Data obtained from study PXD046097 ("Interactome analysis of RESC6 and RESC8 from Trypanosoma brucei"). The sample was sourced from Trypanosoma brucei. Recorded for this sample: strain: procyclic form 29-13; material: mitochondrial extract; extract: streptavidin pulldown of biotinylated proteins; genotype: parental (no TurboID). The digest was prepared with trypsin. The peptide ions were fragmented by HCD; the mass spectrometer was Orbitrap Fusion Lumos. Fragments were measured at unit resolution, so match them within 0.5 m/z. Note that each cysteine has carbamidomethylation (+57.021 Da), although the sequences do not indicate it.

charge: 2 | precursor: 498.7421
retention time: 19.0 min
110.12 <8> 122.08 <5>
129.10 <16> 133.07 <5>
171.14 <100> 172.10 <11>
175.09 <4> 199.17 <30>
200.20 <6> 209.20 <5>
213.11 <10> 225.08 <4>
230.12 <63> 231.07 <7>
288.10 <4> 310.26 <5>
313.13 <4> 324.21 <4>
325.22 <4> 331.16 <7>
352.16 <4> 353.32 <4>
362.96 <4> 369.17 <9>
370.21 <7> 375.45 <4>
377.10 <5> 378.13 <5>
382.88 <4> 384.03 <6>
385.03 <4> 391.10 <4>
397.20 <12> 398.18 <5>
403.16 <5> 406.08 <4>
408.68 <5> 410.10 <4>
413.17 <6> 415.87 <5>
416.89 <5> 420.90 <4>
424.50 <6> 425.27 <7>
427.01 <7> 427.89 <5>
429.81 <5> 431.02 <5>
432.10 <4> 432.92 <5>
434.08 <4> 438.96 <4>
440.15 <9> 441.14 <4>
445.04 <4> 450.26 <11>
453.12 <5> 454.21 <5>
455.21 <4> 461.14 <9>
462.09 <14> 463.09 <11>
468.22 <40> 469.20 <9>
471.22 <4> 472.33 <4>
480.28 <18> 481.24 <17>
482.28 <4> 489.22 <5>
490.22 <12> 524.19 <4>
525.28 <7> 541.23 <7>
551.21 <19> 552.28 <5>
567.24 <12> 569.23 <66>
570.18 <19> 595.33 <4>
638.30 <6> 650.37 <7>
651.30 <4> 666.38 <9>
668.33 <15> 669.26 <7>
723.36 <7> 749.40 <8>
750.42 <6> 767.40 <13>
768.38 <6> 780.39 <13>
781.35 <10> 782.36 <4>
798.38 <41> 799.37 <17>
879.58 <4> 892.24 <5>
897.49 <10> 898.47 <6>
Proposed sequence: VVGSDHATPN 99%
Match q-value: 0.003
From protein: Acetyl-CoA carboxylase, putative (Tb08.10K10.720, Q57YR7)
Position in protein: 824-833
Taxon: Trypanosoma brucei
Annotation: y1 at 133.07, y2 at 230.12, y3 at 331.16, y8 at 798.38, y9 at 897.49, b2 at 199.17, b6 at 595.33, b7 at 666.38, b8 at 767.40, y2-NH3 at 213.11, y3-H2O at 313.13, y7-H2O at 723.36, y8-H2O at 780.39, b4-H2O at 325.22, b8-H2O at 749.40, a2 at 171.14, b5-H2O or y9-H2O 2+ at 440.15, imm(H) at 110.12, b8 M+1 at 768.38, y8 M+1 at 799.37, y9 M+1 at 898.47